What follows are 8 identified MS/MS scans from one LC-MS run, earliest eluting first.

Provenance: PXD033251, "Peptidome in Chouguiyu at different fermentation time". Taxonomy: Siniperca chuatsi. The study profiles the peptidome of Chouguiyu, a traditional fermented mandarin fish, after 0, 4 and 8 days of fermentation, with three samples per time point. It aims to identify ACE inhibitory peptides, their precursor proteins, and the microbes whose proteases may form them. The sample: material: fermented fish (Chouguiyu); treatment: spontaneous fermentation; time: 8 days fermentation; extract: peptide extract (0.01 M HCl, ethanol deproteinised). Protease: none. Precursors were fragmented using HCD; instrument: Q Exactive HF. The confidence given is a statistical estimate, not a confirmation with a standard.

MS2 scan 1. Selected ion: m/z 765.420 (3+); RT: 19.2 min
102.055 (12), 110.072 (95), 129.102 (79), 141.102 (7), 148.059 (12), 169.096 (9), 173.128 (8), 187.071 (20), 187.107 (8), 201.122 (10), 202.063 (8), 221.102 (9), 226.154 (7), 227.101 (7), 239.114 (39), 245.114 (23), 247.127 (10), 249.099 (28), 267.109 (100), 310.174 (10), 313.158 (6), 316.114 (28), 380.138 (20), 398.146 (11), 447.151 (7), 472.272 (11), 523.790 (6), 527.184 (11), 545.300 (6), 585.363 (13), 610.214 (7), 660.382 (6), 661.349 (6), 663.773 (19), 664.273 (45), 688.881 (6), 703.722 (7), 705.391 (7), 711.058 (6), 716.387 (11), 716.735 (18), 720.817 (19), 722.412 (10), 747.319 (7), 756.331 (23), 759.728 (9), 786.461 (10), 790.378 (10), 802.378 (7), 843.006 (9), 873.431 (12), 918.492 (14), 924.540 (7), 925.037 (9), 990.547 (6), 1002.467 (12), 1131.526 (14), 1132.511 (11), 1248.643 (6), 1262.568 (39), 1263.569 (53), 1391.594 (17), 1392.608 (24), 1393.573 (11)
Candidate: ADEMYLKGKLVKKEGGKATVE
Probability: 90%
Identified fragments:
316.114,b3
187.071,b2
918.492,y9
148.059,y1
102.055,Imm-E
790.378,y8
247.127,y2
786.461,y15^2+
722.412,y14^2+
925.037,y17^2+ isotope
843.006,y16^2+
759.728,precursor-17^3+
924.540,y17^2+
447.151,b4
610.214,b5
661.349,y7
660.382,y18^3+
523.790,y10^2+
1248.643,b11
688.881,b12^2+
Looks chimeric with: HEMEEAQERADIA, 2+, precursor 764.84. Ions: b2 267.109, b3 398.146, b4 527.184, y5 545.300, y8 873.431, y10 1131.526, y12 1391.594

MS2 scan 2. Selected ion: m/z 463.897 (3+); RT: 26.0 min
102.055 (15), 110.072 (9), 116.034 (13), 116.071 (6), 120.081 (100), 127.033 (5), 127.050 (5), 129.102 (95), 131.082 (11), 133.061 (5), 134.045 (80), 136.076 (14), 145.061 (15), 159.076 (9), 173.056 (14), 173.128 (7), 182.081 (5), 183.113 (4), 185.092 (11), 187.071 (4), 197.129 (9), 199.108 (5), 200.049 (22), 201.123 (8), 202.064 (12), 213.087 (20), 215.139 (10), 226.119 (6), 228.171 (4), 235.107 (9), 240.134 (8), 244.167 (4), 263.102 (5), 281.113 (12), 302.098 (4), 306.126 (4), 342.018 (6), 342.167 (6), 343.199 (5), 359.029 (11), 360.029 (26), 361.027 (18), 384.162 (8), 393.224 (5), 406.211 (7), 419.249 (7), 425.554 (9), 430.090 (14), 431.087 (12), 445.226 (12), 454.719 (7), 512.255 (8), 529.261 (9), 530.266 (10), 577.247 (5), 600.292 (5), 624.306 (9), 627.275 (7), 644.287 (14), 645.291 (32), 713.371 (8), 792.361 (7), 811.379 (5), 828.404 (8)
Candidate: DWRKNIEDKAD
Probability: 90%
Identified fragments:
134.045,y1
102.055,Imm-E
116.034,y1-18
529.261,b8^2+
425.554,y10^3+
342.167,b5-17^2+
577.247,y5
187.071,y2-18

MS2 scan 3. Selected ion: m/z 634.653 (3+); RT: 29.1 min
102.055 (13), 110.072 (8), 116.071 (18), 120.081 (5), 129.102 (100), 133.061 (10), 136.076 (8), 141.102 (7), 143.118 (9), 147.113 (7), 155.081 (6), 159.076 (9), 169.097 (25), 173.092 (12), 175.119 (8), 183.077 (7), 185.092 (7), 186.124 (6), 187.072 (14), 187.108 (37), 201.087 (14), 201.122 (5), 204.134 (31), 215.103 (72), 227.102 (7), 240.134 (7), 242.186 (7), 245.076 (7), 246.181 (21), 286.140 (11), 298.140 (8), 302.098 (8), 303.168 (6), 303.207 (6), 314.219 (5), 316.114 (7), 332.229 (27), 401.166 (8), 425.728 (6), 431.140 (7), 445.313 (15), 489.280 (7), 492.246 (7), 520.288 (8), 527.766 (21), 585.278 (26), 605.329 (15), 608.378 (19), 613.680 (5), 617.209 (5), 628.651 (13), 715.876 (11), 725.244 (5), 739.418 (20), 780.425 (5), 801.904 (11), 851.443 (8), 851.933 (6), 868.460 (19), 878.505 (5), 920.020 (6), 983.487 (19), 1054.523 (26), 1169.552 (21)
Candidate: EAVGDWRKNIEDKADR
Probability: 90%
Identified fragments:
201.087,b2
628.651,precursor-18^3+
102.055,a1
173.092,a2
715.876,y11^2+
801.904,y13^2+
851.443,y14^2+
175.119,y1
489.280,y4
183.077,b2-18

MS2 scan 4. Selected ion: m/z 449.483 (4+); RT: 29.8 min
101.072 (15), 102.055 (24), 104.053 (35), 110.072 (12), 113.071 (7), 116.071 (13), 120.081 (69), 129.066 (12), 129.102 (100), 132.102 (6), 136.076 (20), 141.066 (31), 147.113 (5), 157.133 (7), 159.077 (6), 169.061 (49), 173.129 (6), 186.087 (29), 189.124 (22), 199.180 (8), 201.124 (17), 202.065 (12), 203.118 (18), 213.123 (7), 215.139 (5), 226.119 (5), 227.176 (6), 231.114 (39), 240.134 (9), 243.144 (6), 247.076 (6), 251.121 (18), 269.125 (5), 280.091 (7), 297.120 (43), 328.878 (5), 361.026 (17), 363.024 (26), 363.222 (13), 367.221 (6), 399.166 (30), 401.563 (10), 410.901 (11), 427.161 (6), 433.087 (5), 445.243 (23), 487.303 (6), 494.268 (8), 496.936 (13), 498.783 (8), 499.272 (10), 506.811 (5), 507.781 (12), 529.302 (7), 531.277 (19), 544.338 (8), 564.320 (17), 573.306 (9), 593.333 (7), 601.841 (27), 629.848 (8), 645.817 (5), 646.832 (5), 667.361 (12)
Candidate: EGQFMDNKKASEKLLG
Probability: 90%
Identified fragments:
120.081,Imm-F
169.061,b2-18
297.120,b3-18
104.053,Imm-M
601.841,y11^2+
102.055,a1
445.243,y12^3+
189.124,y2
101.072,Imm-Q
363.222,y10^3+
667.361,y12^2+
401.563,y11^3+
494.268,y13^3+
593.333,y11-17^2+
159.077,a2
487.303,y9^2+

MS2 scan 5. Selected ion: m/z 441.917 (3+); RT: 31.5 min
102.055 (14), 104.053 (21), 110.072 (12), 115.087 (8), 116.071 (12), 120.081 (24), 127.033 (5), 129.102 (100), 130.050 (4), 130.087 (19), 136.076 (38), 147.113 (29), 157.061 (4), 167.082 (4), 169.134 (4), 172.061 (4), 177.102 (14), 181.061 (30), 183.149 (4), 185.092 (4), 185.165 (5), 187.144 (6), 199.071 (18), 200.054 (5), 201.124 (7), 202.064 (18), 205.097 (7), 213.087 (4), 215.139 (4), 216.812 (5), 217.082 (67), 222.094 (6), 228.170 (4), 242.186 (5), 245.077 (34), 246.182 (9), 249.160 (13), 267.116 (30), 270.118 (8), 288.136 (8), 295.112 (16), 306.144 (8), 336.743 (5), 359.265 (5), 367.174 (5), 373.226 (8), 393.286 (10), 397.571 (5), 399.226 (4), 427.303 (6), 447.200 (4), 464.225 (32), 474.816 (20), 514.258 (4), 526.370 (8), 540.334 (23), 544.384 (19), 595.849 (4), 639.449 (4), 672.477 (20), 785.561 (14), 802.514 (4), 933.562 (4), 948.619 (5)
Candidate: DEMYLKGKLVK
Probability: 99%
Identified fragments:
129.102,y1-18
217.082,a2
136.076,Imm-Y
245.077,b2
267.116,internal MY-28
147.113,y1
540.334,y9^2+
104.053,Imm-M
474.816,y8^2+
672.477,y6
544.384,y5
130.087,y1-17
295.112,internal MY
102.055,Imm-E
785.561,y7
393.286,y7^2+
246.182,y2
427.303,internal LKGK
242.186,internal LK
359.265,y3
948.619,y8
336.743,y6^2+
595.849,y10-18^2+
228.170,y2-18

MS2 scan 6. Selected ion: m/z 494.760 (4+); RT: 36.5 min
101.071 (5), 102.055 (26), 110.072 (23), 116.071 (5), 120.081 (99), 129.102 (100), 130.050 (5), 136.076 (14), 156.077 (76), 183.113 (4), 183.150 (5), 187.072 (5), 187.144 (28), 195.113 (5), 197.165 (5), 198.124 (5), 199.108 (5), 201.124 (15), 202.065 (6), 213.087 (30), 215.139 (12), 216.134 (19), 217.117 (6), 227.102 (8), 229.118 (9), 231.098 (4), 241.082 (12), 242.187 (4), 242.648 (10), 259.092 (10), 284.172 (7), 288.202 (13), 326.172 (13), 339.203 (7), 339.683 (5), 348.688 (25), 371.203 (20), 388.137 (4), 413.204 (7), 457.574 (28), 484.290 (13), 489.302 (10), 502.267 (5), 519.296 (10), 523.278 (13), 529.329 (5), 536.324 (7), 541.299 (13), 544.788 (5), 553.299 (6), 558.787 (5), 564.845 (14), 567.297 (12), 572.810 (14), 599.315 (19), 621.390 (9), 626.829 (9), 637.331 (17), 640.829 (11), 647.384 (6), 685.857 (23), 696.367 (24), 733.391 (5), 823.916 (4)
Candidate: KLNYKVEEEFPDLSKH
Probability: 99%
Identified fragments:
120.081,Imm-F
156.077,y1
213.087,internal PD
102.055,Imm-E
348.688,y6^2+
696.367,y6
110.072,Imm-H
371.203,y3
216.134,internal SK
599.315,y5
201.124,internal LS
136.076,Imm-Y
484.290,y4
541.299,internal PDLSK
326.172,internal PDL
241.082,internal EE-18
567.297,b9^2+
640.829,b10^2+
242.648,y4^2+
519.296,b4
259.092,internal EE
229.118,internal VE
339.203,b3-17
413.204,internal PDLS
284.172,y2
647.384,b5
558.787,b9-17^2+
502.267,b4-17
339.683,y6-18^2+
198.124,internal SK-18
231.098,internal EE-28
388.137,internal EEE
242.187,b2
183.113,internal LS-18

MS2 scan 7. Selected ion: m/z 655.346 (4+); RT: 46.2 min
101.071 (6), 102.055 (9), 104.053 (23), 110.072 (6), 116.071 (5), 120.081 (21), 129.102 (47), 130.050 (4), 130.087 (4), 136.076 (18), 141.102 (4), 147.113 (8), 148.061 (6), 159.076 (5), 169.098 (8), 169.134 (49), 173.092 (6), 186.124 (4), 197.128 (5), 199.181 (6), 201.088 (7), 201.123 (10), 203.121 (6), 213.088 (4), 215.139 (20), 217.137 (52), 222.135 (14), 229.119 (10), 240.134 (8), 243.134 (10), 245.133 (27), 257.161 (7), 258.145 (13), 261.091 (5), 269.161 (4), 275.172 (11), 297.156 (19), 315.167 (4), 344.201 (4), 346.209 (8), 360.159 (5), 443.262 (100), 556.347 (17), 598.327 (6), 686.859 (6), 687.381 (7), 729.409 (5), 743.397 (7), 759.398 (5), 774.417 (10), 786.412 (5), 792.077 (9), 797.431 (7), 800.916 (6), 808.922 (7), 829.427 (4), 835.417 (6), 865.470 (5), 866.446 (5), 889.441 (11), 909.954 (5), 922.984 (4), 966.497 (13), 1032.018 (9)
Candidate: LMVEMEKKLEKGEAIDSMIPAQK
Probability: 99%
Identified fragments:
443.262,y4
217.137,a2
129.102,y1-18
245.133,b2
104.053,Imm-M
215.139,internal LE-28
297.156,internal PAQ
556.347,y5
222.135,y4^2+
966.497,b17^2+
258.145,y2-17
275.172,y2
889.441,y8
201.123,internal VE-28
243.134,internal LE
774.417,y7
229.119,internal VE
792.077,y21^3+
1032.018,b18^2+
102.055,Imm-E
346.209,y3
169.098,internal PA
147.113,y1
687.381,y6
808.922,b14^2+
257.161,y2-18
201.088,internal EA
101.071,Imm-Q
173.092,internal EA-28
865.470,b15^2+
360.159,internal MVE
261.091,internal EM
141.102,internal PA-28
186.124,internal KG
315.167,internal EKG
922.984,b16^2+
344.201,b3
130.087,y1-17

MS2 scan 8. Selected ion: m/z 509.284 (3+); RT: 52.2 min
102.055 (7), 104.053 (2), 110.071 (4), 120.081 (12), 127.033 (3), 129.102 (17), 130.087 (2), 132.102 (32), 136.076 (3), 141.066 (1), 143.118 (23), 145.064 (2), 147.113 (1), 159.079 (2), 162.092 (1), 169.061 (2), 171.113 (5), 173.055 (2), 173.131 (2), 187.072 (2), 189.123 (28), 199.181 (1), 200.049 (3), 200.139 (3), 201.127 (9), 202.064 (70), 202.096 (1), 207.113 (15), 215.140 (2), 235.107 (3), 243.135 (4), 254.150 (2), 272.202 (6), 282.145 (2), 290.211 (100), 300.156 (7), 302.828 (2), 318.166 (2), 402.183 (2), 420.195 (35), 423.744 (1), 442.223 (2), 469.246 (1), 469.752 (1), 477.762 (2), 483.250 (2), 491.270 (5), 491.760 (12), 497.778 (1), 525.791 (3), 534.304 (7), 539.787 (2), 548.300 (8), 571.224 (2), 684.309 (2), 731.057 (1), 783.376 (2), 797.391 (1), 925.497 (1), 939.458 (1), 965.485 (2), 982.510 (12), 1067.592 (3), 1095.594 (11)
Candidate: AKVIHDNFGIIEGL
Probability: 99%
Identified fragments:
132.102,y1
189.123,y2
491.760,b9^2+
120.081,Imm-F
982.510,b9
1095.594,b10
548.300,b10^2+
102.055,Imm-E
300.156,y3-18
171.113,y2-18
110.071,Imm-H
200.139,b2
1067.592,a10
539.787,b10-17^2+
318.166,y3
483.250,b9-17^2+
965.485,b9-17
925.497,b8